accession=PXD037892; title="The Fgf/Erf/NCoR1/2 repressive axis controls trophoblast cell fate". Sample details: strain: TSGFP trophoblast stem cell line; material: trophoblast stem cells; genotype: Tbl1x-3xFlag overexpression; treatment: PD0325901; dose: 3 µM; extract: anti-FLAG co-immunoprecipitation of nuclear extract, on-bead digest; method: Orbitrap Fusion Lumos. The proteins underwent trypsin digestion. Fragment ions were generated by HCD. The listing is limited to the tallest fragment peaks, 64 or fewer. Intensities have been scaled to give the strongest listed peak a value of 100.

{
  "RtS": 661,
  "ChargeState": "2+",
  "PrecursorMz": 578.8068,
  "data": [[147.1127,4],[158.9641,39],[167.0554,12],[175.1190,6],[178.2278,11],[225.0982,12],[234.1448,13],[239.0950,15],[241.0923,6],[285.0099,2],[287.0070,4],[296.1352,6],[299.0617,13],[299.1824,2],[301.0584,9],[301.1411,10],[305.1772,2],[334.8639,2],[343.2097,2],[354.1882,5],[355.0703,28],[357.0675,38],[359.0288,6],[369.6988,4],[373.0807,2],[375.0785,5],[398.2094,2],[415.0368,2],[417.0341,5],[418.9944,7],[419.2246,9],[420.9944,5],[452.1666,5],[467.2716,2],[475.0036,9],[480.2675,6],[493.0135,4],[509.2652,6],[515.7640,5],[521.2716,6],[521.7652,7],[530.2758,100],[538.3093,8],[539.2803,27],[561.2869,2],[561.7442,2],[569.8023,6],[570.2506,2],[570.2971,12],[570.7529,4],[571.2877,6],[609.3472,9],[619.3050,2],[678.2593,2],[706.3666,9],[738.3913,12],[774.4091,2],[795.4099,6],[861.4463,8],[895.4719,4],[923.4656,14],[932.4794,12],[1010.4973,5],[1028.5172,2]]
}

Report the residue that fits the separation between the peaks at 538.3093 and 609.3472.
Observed 71.0379, residue mass 71.0371, matched to alanine (A).

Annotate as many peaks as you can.
923.4656 b10
234.1448 y2
738.3913 b8
570.2971 precursor-NH3²⁺
419.2246 y4
609.3472 b7
538.3093 b6
795.4099 b9
569.8023 precursor-H2O²⁺
1010.4973 b11
369.6988 b8²⁺
147.1127 y1
895.4719 a10
299.1824 b3
305.1772 b7²⁺
467.2716 b5
619.3050 y6
398.2094 b9²⁺

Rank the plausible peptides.
RAAPAAAEGQSK
How sure: high
Competing matches: none

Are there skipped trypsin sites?
Yes, 1; the enzyme did not cut after R1.

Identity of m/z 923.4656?
The m/z 923.4656 peak is b10, meaning the first 10 residues (RAAPAAAEGQ), charge 1+.

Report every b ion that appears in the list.
b3, b5, b6, b7, b8, b9, b10 and b11.

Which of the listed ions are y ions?
y1, y2, y4 and y6.